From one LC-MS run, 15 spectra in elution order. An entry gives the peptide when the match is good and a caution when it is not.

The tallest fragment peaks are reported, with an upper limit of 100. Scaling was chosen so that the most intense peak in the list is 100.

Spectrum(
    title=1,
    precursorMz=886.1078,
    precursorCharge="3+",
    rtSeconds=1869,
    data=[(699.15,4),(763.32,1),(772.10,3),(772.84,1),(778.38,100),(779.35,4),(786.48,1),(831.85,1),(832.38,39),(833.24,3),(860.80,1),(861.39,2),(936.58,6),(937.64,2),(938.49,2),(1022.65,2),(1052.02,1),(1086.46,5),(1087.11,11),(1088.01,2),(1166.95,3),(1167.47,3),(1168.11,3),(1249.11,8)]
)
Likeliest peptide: none found

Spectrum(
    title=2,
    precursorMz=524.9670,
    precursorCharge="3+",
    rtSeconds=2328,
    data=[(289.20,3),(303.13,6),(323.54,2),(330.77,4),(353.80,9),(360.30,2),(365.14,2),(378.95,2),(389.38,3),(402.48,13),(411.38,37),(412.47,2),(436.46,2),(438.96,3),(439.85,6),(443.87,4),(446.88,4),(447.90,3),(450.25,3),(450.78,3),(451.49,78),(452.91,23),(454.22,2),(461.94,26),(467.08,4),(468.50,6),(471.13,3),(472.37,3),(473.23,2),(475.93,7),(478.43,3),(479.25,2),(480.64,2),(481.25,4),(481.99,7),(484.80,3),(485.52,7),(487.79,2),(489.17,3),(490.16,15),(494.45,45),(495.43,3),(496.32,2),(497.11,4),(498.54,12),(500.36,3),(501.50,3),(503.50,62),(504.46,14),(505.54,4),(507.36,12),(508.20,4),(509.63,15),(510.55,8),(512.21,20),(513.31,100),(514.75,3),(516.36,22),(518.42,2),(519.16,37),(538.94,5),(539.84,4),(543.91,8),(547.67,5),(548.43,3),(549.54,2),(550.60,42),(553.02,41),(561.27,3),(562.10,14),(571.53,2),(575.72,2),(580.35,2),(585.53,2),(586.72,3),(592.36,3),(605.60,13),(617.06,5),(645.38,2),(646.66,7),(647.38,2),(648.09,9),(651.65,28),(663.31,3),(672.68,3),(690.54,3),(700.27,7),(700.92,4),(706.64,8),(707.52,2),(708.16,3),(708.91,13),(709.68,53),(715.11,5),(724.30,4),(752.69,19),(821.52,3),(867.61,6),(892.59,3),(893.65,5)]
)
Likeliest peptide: [TMTpro]-YHTDTTVK[TMTpro], probability 99%
Modifications: a TMTpro tag on the N-terminus and a TMTpro tag on K8
Elemental formula: C58[13C]14H115N13[15N]4O21
Matched intensity: 45%
Backbone bonds with an ion: 7 of 7
Annotation:
ion	m/z
b3 2+	353.80
b4-H2O 2+	402.48
b4 2+	411.38
y1	451.49
b5-H2O 2+	452.91
b5 2+	461.94
b1	468.50
b6-H2O 2+	503.50
p-H2O 3+	519.16
y2	550.60
b7-H2O 2+ or y7 2+	553.02
b7 2+	562.10
b2	605.60
y3	651.65
b3	706.64
b3 isotope	707.52
y4	752.69
b4	821.52
y5	867.61

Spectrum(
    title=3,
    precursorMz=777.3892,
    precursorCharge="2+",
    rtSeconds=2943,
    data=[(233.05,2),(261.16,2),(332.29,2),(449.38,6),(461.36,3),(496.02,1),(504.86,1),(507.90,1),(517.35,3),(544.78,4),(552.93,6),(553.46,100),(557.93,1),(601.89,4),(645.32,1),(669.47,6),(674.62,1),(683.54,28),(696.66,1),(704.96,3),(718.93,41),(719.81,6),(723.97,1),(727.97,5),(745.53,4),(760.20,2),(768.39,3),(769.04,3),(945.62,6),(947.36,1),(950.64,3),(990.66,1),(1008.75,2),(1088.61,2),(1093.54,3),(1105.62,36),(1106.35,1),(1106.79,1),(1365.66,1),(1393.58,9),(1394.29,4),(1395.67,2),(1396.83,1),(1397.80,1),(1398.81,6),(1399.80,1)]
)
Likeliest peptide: [TMTpro]-RPSANC[Carbamidomethyl]DPYAV, probability 99%
Modifications: a TMTpro tag on the N-terminus and carbamidomethylation on C6
Elemental formula: C60[13C]7H105N17[15N]2O21S
Matched intensity: 70%
Backbone bonds with an ion: 5 of 10
Annotation:
ion	m/z
y4	449.38
b1	461.36
b7 2+	553.46
b8 2+	601.89
b9 2+	683.54
b10 2+	718.93
p-H2O 2+	768.39
b7-NH3	1088.61
y10	1093.54
b7	1105.62

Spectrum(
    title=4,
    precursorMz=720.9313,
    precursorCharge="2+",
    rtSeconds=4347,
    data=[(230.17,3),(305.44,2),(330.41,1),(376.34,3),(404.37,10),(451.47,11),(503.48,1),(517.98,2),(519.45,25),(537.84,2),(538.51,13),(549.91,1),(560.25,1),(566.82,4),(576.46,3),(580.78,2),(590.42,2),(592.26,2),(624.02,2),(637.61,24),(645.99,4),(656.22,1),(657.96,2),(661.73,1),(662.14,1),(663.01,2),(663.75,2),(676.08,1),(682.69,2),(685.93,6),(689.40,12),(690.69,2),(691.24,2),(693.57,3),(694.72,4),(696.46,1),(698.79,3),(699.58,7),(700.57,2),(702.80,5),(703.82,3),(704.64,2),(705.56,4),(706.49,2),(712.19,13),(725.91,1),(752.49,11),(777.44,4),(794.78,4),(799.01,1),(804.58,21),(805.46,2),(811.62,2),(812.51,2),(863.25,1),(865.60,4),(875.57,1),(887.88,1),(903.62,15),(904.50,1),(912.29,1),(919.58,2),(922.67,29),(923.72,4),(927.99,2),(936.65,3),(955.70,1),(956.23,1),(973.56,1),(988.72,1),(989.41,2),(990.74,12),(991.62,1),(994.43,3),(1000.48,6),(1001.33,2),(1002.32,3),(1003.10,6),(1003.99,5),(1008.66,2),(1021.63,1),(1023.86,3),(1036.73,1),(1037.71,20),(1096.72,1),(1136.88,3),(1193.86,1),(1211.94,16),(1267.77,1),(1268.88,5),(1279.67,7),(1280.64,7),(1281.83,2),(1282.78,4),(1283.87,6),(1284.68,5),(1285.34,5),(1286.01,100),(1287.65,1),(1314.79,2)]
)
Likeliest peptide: [TMTpro]-VDGLDVSK[TMTpro], probability 99%
Modifications: a TMTpro tag on the N-terminus and a TMTpro tag on K8
Elemental formula: C51[13C]14H111N11[15N]4O20
Matched intensity: 42%
Backbone bonds with an ion: 7 of 7
Taxon: Mus musculus
Annotation:
ion	m/z
a1	376.34
b1	404.37
y1	451.47
b2	519.45
y2	538.51
b3	576.46
y3	637.61
b4	689.40
p-H2O 2+	712.19
y4	752.49
b5	804.58
b5 isotope	805.46
y5	865.60
b6	903.62
b6 isotope	904.50
y6	922.67
y6 isotope	923.72
b7	990.74
b7 isotope	991.62
y7	1037.71

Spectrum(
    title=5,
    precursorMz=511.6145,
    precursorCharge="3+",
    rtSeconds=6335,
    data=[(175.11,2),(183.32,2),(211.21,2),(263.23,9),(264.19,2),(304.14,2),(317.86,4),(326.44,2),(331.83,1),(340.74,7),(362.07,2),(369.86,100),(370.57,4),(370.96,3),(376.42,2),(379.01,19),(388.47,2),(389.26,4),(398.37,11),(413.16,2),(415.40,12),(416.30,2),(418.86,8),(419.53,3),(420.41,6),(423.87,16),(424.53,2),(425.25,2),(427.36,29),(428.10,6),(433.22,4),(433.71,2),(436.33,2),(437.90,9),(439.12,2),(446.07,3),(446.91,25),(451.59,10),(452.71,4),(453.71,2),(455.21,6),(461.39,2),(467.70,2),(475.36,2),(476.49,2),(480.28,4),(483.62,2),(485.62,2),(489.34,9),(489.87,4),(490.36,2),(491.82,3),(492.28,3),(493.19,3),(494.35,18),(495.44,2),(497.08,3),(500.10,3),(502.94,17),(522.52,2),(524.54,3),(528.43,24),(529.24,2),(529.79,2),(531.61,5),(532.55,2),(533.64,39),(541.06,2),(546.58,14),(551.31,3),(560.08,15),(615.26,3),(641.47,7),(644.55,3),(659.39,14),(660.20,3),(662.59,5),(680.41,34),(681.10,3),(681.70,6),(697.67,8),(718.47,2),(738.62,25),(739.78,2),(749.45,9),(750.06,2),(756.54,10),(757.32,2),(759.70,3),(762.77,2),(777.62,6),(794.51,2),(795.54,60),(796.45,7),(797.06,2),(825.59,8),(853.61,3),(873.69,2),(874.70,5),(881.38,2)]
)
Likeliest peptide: [TMTpro]-DLFD[Dehydrated]PIIEER, probability 70%
Annotation:
ion	m/z
y2	304.14
y6-H2O 2+	369.86
y6 2+	379.01
y3-H2O	415.40
b1	420.41
y7 2+	427.36
y3	433.22
b5 2+	437.90
b6 2+	494.35
y4-H2O	528.43
y4-H2O isotope	529.24
b2	533.64
y4	546.58
y5	659.39
y5 isotope	660.20
a4	749.45
y6	756.54
b4	777.62
y7	853.61
b5	874.70

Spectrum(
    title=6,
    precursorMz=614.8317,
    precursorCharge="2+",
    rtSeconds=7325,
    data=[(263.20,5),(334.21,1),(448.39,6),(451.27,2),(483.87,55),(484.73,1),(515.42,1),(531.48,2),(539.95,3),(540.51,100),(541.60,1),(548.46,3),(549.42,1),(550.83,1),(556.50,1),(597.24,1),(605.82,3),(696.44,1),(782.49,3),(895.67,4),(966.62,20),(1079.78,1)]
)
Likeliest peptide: [TMTpro]-GSFGELALM, probability 90%
Modifications: a TMTpro tag on the N-terminus
Elemental formula: C49[13C]7H90N10[15N]2O16S
Matched intensity: 16%
Backbone bonds with an ion: 4 of 8
Annotation:
ion	m/z
y2	263.20
p-H2O 2+	605.82
b5	782.49
b6	895.67
b7	966.62
b8	1079.78

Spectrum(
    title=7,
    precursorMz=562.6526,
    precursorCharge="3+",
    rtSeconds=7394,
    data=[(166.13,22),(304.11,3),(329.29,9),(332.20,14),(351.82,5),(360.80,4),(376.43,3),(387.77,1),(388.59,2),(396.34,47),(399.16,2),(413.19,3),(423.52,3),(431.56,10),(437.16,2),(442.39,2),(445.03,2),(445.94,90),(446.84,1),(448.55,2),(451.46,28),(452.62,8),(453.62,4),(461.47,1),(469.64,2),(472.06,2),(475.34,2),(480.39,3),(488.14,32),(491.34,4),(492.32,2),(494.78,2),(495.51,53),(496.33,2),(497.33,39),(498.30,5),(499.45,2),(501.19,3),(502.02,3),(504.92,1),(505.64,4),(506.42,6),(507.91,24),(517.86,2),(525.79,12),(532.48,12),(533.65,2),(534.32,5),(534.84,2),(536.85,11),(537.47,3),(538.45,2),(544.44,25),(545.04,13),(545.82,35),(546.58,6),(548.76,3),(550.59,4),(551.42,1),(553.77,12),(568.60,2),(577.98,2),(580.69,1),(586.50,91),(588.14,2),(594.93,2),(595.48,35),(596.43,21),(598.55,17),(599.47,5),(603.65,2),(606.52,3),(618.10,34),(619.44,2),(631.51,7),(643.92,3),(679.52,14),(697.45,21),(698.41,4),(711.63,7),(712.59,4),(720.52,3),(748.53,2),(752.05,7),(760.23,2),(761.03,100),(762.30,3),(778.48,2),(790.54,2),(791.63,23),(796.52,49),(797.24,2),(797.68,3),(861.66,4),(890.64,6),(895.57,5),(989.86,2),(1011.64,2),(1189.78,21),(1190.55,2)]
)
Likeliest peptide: [TMTpro]-TVTNAVVTVPAYF, probability 99%
Modifications: a TMTpro tag on the N-terminus
Elemental formula: C73[13C]7H125N15[15N]2O22
Matched intensity: 64%
Backbone bonds with an ion: 10 of 12
Taxon: Mus musculus
Annotation:
ion	m/z
y1	166.13
y2	329.29
b5 2+	396.34
b6 2+	445.94
b7 2+	495.51
y4	497.33
y4 isotope	498.30
b8-H2O 2+	536.85
b8 2+	545.82
b9-H2O 2+	586.50
b9 2+	595.48
y5	596.43
b3	606.52
b10 2+	643.92
b11 2+	679.52
y6	697.45
y6 isotope	698.41
b4	720.52
b12-H2O 2+	752.05
b12 2+	761.03
b5	791.63
y7	796.52
b6	890.64
y8	895.57
b9	1189.78

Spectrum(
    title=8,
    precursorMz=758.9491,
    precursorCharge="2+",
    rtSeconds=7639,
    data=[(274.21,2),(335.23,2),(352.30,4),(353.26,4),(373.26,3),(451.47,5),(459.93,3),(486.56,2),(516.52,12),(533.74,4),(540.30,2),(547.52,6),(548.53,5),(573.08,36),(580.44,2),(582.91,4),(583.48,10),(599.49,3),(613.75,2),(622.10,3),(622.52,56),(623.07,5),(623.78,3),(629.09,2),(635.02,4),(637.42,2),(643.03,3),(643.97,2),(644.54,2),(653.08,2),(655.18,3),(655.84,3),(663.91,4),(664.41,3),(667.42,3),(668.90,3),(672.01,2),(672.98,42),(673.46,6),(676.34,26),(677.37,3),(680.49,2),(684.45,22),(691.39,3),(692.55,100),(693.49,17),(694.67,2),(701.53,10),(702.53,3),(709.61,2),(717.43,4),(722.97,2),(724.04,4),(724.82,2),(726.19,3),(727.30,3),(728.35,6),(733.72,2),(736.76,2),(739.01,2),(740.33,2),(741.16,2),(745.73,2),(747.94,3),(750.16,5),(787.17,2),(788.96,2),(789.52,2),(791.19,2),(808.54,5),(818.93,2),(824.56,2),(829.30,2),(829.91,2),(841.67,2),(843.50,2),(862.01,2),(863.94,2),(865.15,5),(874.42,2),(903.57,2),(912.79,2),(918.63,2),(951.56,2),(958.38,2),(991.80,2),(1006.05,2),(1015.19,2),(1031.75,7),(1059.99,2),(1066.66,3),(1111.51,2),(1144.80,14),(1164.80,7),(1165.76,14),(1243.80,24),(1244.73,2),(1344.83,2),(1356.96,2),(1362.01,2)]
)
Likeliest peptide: [TMTpro]-QLDSGLLLVTGP, probability 85%
Modifications: a TMTpro tag on the N-terminus
Elemental formula: C62[13C]7H118N14[15N]2O21
Matched intensity: 10%
Backbone bonds with an ion: 5 of 11
Taxon: Mus musculus
Annotation:
ion	m/z
y4	373.26
y6	599.49
b6	918.63
b7	1031.75
y11-H2O	1066.66
b8	1144.80
b9	1243.80
b9 isotope	1244.73
b10	1344.83

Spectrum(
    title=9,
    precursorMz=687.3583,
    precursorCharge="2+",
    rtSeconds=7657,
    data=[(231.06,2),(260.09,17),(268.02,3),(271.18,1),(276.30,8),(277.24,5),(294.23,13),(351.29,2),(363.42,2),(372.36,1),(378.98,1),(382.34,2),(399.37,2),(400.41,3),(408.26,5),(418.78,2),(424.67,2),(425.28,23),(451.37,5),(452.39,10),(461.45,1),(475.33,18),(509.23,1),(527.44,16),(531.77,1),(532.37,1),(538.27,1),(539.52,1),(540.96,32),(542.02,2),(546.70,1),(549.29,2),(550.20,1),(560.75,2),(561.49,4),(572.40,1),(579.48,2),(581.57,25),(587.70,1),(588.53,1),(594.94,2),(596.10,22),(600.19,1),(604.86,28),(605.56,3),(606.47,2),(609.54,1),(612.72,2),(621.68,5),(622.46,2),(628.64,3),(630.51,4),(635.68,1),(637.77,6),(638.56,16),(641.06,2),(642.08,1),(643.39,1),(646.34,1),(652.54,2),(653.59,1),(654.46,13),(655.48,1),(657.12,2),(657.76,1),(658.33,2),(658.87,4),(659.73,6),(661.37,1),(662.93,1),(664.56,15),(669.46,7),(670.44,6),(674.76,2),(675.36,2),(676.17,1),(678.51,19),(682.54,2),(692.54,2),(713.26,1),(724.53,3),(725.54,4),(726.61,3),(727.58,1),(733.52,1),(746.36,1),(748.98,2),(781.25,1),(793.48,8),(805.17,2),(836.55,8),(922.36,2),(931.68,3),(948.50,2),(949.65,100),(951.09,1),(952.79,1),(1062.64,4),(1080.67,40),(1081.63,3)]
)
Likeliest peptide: [TMTpro]-FETPGIMQF, probability 99%
Modifications: a TMTpro tag on the N-terminus
Elemental formula: C58[13C]7H97N11[15N]2O17S
Matched intensity: 49%
Backbone bonds with an ion: 6 of 8
Taxon: Mus musculus
Annotation:
ion	m/z
y2-H2O	276.30
y2	294.23
y3-NH3	408.26
y3	425.28
b1	452.39
b2	581.57
a3	654.46
b3-H2O	664.56
y6-NH3	675.36
p-H2O 2+	678.51
y6	692.54
y7	793.48
b5	836.55
b6-H2O	931.68
b6	949.65
b7-H2O	1062.64
b7	1080.67
b7 isotope	1081.63

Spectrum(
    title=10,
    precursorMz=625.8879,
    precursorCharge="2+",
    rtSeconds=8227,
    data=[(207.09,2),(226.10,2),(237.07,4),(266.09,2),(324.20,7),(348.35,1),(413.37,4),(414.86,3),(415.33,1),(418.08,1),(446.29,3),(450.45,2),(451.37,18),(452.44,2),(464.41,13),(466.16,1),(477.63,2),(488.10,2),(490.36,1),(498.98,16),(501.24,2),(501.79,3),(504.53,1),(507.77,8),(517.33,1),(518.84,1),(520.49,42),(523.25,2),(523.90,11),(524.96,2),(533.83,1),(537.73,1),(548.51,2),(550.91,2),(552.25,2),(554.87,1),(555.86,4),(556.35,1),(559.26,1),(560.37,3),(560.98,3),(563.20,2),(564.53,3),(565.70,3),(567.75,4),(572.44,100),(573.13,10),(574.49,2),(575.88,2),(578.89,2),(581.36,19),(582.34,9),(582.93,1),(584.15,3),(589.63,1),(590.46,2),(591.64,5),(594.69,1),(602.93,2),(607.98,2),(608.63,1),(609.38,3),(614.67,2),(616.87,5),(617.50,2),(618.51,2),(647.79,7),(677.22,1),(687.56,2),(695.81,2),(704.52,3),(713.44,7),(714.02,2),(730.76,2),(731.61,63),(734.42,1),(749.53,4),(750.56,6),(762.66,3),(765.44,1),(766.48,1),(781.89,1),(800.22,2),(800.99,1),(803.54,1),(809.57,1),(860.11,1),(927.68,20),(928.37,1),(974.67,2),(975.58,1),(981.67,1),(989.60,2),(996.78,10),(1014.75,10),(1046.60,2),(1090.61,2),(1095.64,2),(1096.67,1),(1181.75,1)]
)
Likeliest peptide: [TMTpro]-LVTLPVSFA, probability 99%
Modifications: a TMTpro tag on the N-terminus
Elemental formula: C54[13C]7H100N10[15N]2O15
Matched intensity: 29%
Backbone bonds with an ion: 3 of 8
Taxon: Mus musculus
Annotation:
ion	m/z
y2	237.07
y3	324.20
y5	520.49
a3	590.46
b4	731.61
b6	927.68
b7-H2O	996.78
b7	1014.75

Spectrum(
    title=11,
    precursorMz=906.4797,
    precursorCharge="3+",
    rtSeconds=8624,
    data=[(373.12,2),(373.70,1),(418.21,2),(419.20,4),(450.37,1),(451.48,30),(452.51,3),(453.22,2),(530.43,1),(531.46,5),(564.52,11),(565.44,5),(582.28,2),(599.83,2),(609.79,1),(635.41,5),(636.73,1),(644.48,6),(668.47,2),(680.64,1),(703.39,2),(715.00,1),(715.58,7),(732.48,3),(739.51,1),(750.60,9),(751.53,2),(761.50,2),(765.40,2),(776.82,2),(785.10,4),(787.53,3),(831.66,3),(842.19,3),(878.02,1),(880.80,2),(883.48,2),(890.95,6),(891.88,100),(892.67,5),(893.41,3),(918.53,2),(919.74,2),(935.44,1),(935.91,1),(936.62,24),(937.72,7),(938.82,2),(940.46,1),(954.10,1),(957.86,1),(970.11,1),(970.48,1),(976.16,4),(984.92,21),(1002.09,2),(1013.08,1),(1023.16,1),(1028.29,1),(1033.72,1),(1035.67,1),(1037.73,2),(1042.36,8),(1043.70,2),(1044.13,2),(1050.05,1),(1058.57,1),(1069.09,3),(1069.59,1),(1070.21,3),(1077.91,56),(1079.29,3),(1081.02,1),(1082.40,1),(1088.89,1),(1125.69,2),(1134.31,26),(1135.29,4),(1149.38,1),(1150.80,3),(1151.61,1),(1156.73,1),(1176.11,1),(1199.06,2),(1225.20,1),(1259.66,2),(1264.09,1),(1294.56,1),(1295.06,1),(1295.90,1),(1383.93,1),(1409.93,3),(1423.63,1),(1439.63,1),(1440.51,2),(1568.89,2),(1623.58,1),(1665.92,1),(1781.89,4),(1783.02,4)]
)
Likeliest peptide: [TMTpro]-LLLAGYDD[Dehydrated]FNC[Carbamidomethyl]NVWDALK[TMTpro], probability 45%; or [TMTpro]-LLLAGYD[Dehydrated]DFNC[Carbamidomethyl]NVWDALK[TMTpro], probability 35%
Taxon: Mus musculus
Annotation (first sequence):
ion	m/z
y1	451.48
y1 isotope	452.51
b2	531.46
y2	564.52
y2 isotope	565.44
y3	635.41
b3	644.48
b4	715.58
y4-H2O	732.48
y4	750.60
y4 isotope	751.53
b11 2+	785.10
b12 2+	842.19
y12 2+ or b13 2+	891.88
y5	936.62
y5 isotope	937.72
b14 2+	984.92
y14 2+	1002.09
y15 2+	1037.73
b15 2+	1042.36
b16 2+	1077.91
b17 2+	1134.31
y17 2+	1150.80
b13	1781.89

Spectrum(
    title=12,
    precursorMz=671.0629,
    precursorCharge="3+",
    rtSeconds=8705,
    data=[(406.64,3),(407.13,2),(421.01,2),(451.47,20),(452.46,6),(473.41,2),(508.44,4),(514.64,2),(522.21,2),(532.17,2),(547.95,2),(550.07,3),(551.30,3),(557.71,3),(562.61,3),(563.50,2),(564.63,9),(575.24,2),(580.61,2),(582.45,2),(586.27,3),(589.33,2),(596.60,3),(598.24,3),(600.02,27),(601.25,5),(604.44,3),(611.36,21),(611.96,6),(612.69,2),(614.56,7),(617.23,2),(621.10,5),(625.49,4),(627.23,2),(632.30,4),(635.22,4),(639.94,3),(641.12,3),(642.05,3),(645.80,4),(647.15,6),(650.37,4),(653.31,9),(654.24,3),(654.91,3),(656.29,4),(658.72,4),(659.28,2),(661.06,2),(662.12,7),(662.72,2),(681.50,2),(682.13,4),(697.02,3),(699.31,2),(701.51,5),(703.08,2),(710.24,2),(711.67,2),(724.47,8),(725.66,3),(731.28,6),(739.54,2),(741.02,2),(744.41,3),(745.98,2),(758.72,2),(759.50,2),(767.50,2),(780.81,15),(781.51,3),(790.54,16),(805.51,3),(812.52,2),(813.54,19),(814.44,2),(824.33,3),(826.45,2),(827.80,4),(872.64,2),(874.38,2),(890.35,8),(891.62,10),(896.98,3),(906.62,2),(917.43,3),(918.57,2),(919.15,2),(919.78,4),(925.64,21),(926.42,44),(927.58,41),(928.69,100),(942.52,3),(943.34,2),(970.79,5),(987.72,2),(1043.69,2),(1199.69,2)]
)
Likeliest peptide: none found

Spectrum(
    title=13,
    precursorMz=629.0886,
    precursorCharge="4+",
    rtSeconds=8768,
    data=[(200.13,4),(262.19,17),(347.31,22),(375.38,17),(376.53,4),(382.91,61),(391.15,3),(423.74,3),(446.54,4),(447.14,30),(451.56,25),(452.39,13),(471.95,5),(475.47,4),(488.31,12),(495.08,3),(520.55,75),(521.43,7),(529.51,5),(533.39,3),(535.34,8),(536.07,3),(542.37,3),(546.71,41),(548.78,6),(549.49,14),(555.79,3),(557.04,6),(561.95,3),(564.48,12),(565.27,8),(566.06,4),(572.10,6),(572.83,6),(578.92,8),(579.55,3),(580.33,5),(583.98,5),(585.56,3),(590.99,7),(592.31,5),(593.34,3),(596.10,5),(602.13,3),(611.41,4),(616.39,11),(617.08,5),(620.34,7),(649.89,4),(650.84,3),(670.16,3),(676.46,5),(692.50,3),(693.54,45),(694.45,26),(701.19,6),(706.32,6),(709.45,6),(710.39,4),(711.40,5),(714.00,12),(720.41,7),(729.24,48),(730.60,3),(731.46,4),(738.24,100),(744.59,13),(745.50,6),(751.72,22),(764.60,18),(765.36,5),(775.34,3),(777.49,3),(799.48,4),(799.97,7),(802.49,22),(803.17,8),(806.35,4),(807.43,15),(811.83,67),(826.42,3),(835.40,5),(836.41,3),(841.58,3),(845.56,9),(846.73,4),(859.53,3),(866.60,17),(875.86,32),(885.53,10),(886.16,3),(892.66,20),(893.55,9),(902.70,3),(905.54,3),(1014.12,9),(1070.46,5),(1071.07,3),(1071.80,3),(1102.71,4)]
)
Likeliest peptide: [TMTpro]-VAAFAQFGSDLDAATQQLLSR, probability 99%
Modifications: a TMTpro tag on the N-terminus
Elemental formula: C105[13C]7H178N28[15N]2O35
Matched intensity: 62%
Backbone bonds with an ion: 13 of 20
Taxon: Mus musculus
Annotation:
ion	m/z
y2	262.19
b4 2+	347.31
y3	375.38
y3 isotope	376.53
b5 2+	382.91
b6 2+	447.14
b2	475.47
y4	488.31
b7 2+	520.55
y5	616.39
b4	693.54
b4 isotope	694.45
y13 2+	709.45
y14-H2O 2+	729.24
y14 2+	738.24
y6	744.59
y6 isotope	745.50
b5	764.60
y15-H2O 2+	802.49
y15 2+	811.83
y7	845.56
y7 isotope	846.73
y16-H2O 2+	866.60
y16 2+	875.86
b15 2+	885.53
b6	892.66
b6 isotope	893.55
y10	1102.71

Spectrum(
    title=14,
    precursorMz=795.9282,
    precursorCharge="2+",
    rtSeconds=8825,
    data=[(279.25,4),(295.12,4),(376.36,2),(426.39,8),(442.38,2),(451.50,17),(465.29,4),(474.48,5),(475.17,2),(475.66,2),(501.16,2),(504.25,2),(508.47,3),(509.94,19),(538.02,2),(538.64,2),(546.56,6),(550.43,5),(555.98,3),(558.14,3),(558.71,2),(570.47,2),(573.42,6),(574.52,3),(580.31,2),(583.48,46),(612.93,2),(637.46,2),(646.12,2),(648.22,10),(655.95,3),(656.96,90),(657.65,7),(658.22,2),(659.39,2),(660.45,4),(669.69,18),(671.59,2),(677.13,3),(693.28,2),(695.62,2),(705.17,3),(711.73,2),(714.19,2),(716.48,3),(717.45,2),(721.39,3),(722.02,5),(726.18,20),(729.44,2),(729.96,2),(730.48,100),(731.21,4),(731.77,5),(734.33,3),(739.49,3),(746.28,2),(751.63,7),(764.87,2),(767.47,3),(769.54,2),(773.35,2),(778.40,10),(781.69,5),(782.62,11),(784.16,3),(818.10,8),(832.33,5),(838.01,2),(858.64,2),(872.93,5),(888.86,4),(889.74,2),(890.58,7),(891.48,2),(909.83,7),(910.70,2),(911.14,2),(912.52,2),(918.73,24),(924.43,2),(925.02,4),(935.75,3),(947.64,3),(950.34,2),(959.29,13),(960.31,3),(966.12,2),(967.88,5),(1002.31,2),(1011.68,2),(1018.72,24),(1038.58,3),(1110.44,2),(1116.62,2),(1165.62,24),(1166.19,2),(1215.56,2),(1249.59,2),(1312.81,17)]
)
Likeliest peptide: [TMTpro]-AVANETGAFFFL, probability 90%
Modifications: a TMTpro tag on the N-terminus
Elemental formula: C70[13C]7H112N14[15N]2O20
Matched intensity: 16%
Backbone bonds with an ion: 9 of 11
Taxon: Mus musculus
Annotation:
ion	m/z
y2	279.25
b1	376.36
y3	426.39
b3	546.56
y4	573.42
y4 isotope	574.52
b4	660.45
b6	890.58
b6 isotope	891.48
b7	947.64
b8	1018.72
y10	1116.62
b9	1165.62
b10	1312.81

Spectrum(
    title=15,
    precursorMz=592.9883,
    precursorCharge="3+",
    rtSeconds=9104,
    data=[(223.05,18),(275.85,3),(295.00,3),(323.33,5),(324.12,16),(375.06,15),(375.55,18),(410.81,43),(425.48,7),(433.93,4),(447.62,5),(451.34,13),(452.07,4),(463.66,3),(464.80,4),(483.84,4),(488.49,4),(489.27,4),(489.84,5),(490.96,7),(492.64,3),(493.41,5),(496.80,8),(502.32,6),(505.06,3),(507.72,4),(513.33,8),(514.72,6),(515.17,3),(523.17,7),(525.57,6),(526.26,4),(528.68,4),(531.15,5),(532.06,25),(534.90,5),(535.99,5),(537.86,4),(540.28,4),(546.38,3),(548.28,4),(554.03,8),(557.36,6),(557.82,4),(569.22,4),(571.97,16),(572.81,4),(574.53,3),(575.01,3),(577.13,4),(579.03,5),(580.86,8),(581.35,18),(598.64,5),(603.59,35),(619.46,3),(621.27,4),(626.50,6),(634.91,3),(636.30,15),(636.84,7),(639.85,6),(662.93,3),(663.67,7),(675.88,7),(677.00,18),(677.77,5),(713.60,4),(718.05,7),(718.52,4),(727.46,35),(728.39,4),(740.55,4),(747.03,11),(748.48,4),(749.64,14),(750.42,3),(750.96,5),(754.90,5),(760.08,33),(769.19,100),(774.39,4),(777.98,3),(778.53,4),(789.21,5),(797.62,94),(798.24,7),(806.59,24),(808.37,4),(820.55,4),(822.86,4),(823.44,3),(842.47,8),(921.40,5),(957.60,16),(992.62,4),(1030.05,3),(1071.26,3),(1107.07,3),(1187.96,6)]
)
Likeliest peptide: [TMTpro]-AIFLADGNVFTTGF, probability 90%
Modifications: a TMTpro tag on the N-terminus
Elemental formula: C78[13C]7H126N16[15N]2O23
Matched intensity: 49%
Backbone bonds with an ion: 12 of 13
Taxon: Mus musculus
Annotation:
ion	m/z
y2	223.05
y3	324.12
b5 2+	410.81
b2	489.27
b7 2+	496.80
b8 2+	554.03
b9 2+	603.59
b3	636.30
b10 2+	677.00
b11 2+	727.46
b4	749.64
b12-H2O 2+	769.19
b13-H2O 2+	797.62
b13 2+	806.59
b5	820.55
y8	842.47
y9	957.60
b7	992.62

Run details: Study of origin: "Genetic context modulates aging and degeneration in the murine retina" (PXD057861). Sample: Mus musculus. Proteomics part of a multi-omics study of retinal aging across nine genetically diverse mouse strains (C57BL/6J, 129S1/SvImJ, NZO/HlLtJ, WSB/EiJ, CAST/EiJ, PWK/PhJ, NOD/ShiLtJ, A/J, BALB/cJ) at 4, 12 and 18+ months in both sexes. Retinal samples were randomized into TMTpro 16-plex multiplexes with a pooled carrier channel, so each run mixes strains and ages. Recorded for this sample: material: retina; mixed conditions: nine mouse strains at 4, 12 and 18 months, both sexes, plus pooled carrier channel. Enzymatic digestion was performed using trypsin. The mass spectrometer used was Orbitrap Eclipse, with CID as the fragmentation method. Fragment masses are of low resolution, good to about 0.5 m/z.